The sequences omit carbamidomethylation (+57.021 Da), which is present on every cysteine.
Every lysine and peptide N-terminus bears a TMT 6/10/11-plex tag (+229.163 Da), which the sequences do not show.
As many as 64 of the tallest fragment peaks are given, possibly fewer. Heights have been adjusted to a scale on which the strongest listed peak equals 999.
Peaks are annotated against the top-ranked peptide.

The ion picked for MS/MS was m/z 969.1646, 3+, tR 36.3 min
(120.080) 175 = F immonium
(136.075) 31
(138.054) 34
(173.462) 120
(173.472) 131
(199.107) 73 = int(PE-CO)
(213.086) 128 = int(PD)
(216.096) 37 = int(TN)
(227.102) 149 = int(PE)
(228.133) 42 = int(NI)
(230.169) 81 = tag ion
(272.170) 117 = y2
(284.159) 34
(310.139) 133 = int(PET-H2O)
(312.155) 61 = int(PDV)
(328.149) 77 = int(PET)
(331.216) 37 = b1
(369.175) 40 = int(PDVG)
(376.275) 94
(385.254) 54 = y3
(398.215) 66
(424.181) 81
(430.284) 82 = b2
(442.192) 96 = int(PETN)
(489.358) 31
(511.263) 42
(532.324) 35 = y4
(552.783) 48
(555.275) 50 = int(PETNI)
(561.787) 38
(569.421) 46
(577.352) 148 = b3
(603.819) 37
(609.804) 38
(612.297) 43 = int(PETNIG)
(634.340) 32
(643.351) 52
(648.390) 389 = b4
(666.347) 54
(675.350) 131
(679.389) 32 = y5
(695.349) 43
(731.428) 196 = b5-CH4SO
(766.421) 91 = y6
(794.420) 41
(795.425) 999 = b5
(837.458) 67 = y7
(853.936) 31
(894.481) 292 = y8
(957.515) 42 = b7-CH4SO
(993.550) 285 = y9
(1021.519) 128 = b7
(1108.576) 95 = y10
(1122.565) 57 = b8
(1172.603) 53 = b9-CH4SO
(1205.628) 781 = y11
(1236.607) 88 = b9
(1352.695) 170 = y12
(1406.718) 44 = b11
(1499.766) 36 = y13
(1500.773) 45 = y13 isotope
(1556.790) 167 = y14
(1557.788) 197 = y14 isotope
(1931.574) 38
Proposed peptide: TVFAM[Oxidation]PETNIGFFPDVGASFFLPR (confident)
Mods: oxidation on M5
Chemical formula: C135[13C]4H202N29[15N]O36S
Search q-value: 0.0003
Protein: 3-hydroxyisobutyryl-CoA hydrolase (CTHT_0061360, G0SFA5)
Location: 205-228
Taxon: Chaetomium thermophilum
Observed mass: 2904.472 Da
Residues whose order the peaks leave open: P6-E7, P23-R24

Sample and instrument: Taxonomy: Thermochaetoides thermophila. Sample details: strain: CGMCC 3.17990; material: mycelium; medium: CCM medium; time: 3 days growth; temperature: 30, 50 and 55 °C mixed in one TMT set; fraction: 8. For digestion, trypsin was used. Data were collected with HCD fragmentation on Q Exactive Plus.